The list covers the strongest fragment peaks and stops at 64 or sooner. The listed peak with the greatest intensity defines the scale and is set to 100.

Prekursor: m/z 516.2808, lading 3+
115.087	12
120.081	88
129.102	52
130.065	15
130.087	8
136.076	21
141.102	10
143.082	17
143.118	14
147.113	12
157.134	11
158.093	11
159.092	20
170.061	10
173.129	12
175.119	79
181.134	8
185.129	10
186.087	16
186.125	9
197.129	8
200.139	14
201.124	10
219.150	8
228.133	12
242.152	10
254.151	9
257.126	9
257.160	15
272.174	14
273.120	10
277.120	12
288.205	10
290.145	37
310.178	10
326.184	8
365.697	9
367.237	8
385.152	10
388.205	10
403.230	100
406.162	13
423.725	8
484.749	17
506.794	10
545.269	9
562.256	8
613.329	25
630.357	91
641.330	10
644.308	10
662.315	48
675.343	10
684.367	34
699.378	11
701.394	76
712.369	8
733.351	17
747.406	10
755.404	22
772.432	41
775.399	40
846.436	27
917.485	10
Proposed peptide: [Carbamidomethyl]-AKFEELAANLIDR, 0.40; AK[Carbamidomethyl]FEELAANLIDR, 0.10; AKFEE[Carbamidomethyl]LAANLIDR, 0.10; AKFE[Carbamidomethyl]ELAANLIDR, 0.10
Fragment assignments (top candidate): 403.230 = y3; 630.357 = y5; 120.081 = b2-H2O++; 175.119 = y1; 701.394 = y6; 662.315 = b5; 772.432 = y7; 775.399 = b6; 290.145 = y2; 684.367 = y6-NH3; 846.436 = b7; 613.329 = y5-NH3; 755.404 = y7-NH3; 143.082 = internal-AA; 186.087 = internal-AN; 257.160 = b2; 200.139 = internal-NL-CO; 406.162 = internal-FEE; 228.133 = internal-NL; 115.087 = internal-AA-CO; 277.120 = internal-FE; 157.134 = internal-LA-CO; 158.093 = y1-NH3; 185.129 = internal-LA; 747.406 = a6; 644.308 = b5-H2O; 388.205 = b6++; 273.120 = y2-NH3; 257.126 = internal-AAN; 423.725 = b7++

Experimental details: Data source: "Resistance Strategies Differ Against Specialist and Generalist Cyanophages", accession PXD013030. Experimental condition: organism: Synechococcus; treatment: cyanophage infection. Peptides were generated by digestion with trypsin. The instrument was Q Exactive, and the fragmentation method was HCD.